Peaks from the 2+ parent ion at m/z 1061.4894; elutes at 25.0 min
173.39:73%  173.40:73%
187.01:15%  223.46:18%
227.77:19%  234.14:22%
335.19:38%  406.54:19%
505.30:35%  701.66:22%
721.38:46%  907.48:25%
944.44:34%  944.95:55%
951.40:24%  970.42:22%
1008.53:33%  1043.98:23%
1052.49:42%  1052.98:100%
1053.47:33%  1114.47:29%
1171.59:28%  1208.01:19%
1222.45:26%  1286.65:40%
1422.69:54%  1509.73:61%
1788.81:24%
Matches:
1. YATNYSHNYTSVSEGLTSK, high, 99%
Mods: none; Error: -0.4 ppm; Share of listed intensity explained: 60%; Bonds covered: 10 of 18; Protein: Leucine-specific-binding protein (livK, A0A0D8FQH3); Protein's organism: Ferrimicrobium acidiphilum; Observed mass: 2120.964 Da
Marked peaks: [(1052.98, "parent-NH3^2"), (1509.73, "y14"), (944.95, "y17^2 13C"), (1422.69, "y13"), (721.38, "y7"), (1052.49, "parent-H2O^2"), (335.19, "y3"), (505.30, "y5"), (944.44, "y17^2"), (1008.53, "y10"), (1114.47, "b9"), (1171.59, "y11"), (907.48, "y9"), (951.40, "b8"), (234.14, "y2")]

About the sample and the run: Sample source (organism): Ferrimicrobium acidiphilum DSM 19497. Experimental condition: run type: fraction series; strain: DSM 19497; material: cells; fraction: basic reverse phase fraction 09. Enzymatic digestion was performed using trypsin. These are HCD spectra acquired on Orbitrap Fusion.